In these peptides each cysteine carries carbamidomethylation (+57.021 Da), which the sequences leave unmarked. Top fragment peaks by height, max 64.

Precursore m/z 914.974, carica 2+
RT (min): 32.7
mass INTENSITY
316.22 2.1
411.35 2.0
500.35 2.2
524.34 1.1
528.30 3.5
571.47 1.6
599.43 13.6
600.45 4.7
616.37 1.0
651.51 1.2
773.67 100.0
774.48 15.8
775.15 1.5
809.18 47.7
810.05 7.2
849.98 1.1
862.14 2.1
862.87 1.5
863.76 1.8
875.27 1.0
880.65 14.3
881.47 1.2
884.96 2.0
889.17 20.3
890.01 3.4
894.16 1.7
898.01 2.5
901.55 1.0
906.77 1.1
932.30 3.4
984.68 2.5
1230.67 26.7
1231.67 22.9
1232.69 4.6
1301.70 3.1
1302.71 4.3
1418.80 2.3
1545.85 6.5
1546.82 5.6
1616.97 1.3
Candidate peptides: {"LVAPFAPYTSEEIYTK": "fairly confident"}
Elemental formula: C87H129N17O26
Calculated monoisotopic mass: 1827.9295 Da
Intensity explained: 71%
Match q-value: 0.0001
Protein match: Isoleucine--tRNA ligase (ileS, A0AAC9W1N0)
Location: 759-774
Organism: Eubacterium limosum
Measured neutral mass: 1827.933 Da
Marked peaks: 411.35 is y(3)+, 500.35 is a(5)+, 524.34 is y(4)+, 528.30 is b(5)+, 571.47 is a(6)+, 599.43 is b(6)+, 600.45 is b(6)+ M+1, 773.67 is y(13)++, 809.18 is y(14)++, 1230.67 is y(10)+, 1231.67 is y(10)+ M+1, 1301.70 is y(11)+, 1418.80 is b(13)+, 1545.85 is y(13)+, 1546.82 is y(13)+ M+1

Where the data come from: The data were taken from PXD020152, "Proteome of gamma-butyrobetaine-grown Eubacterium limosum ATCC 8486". Sample from Eubacterium limosum. Experimental condition: strain: ATCC 8486; genome: CP019962.1; material: cells; treatment: gamma-butyrobetaine as growth substrate; dose: 50 mM; medium: defined anaerobic low salt medium. Proteolysis was carried out with trypsin. Instrument: Orbitrap Fusion. Fragment m/z values are accurate only to about 0.5.